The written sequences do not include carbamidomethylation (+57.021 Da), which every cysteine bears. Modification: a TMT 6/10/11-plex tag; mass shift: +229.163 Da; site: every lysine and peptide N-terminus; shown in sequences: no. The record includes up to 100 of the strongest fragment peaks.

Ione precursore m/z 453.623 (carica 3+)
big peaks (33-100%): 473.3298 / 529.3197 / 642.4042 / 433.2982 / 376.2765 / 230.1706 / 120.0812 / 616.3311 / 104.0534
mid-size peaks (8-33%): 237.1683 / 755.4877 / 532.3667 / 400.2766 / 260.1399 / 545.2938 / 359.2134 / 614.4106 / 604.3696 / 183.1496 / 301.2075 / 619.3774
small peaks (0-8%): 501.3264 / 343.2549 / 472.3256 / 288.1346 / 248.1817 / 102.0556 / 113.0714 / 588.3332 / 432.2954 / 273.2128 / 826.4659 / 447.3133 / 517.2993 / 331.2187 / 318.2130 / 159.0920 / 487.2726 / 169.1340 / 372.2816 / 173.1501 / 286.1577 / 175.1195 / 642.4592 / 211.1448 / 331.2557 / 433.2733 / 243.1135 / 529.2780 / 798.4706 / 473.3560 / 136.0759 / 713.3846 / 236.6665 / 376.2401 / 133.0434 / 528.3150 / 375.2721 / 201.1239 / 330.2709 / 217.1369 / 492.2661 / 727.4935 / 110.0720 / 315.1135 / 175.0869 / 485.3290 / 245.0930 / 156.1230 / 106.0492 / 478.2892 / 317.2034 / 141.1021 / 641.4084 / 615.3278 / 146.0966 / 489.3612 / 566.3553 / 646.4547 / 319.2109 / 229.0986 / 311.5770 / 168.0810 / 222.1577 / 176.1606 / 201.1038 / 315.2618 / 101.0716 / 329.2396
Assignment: AVEIIMPK [85%]
PTMs: only the fixed ones; Molecular formula: C57[13C]8H113N11[15N]2O15S; Theoretical neutral mass: 1357.8409 Da; Matched intensity: 59%; Cleavages seen: 7 of 7; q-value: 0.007
Peak assignments: 102.0556 is imm E, 104.0534 is imm M, 230.1706 is tag ion, 237.1683 is y2^2+, 273.2128 is a1, 301.2075 is b1, 372.2816 is a2, 376.2765 is y1, 400.2766 is b2, 473.3298 is y2, 501.3264 is a3, 529.3197 is b3, 604.3696 is y3, 614.4106 is a4, 642.4042 is b4, 727.4935 is a5, 755.4877 is b5

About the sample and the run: Protease for the digest: trypsin. Instrument used: Q Exactive. Fragmentation used: HCD.